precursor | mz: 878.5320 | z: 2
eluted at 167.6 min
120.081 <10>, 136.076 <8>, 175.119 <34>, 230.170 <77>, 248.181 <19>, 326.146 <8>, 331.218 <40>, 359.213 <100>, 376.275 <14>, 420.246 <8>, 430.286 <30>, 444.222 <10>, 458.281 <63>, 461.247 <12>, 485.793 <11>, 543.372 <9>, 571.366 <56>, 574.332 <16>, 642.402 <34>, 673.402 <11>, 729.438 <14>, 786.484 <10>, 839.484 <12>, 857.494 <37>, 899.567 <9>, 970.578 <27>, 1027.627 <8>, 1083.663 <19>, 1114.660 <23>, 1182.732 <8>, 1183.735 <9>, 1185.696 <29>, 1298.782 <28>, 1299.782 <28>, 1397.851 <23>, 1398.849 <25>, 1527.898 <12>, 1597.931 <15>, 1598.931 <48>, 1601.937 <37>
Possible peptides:
- [+229.1629]-EVLASQLLVLTGQR | secure, 99%
Modifications: a TMT 6/10/11-plex tag on the N-terminus
Calculated mass: 1755.0457 Da
Matched intensity: 81%
Cleavages seen: 11 of 13
From protein: Rab3 GTPase-activating protein non-catalytic subunit (RAB3GAP2, Q9H2M9)
Position in protein: 1298-1311
Residues whose order the peaks leave open: T11-Q13
Peak labels:
120.081 <10> (?), 136.076 <8> (?), 175.119 <34> (y1+), 230.170 <77> (tag ion), 248.181 <19> (?), 326.146 <8> (?), 331.218 <40> (a1+), 359.213 <100> (b1+), 376.275 <14> (?), 420.246 <8> (?), 430.286 <30> (a2+), 444.222 <10> (y4-NH3+), 458.281 <63> (b2+), 461.247 <12> (y4+), 485.793 <11> (?), 543.372 <9> (a3+), 571.366 <56> (b3+), 574.332 <16> (y5+), 642.402 <34> (b4+), 673.402 <11> (y6+), 729.438 <14> (b5+), 786.484 <10> (y7+), 839.484 <12> (b6-H2O+), 857.494 <37> (b6+), 899.567 <9> (y8+), 970.578 <27> (b7+), 1027.627 <8> (y9+), 1083.663 <19> (b8+), 1114.660 <23> (y10+), 1182.732 <8> (b9+), 1183.735 <9> (b9+ iso1), 1185.696 <29> (y11+), 1298.782 <28> (y12+), 1299.782 <28> (y12+ iso1), 1397.851 <23> (y13+), 1398.849 <25> (y13+ iso1), 1527.898 <12> (?), 1597.931 <15> (?), 1598.931 <48> (?), 1601.937 <37> (?)

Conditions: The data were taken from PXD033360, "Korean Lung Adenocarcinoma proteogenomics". The sample was taken from Homo sapiens. Recorded for this sample: material: lung tissue; clinical group: never-smoker lung adenocarcinoma without EGFR or ALK alteration; extract: tryptic peptides, high-pH reversed-phase fraction, global proteome; fraction: 2. Digestion protease: trypsin. Note that the data were acquired on Q Exactive with HCD fragmentation.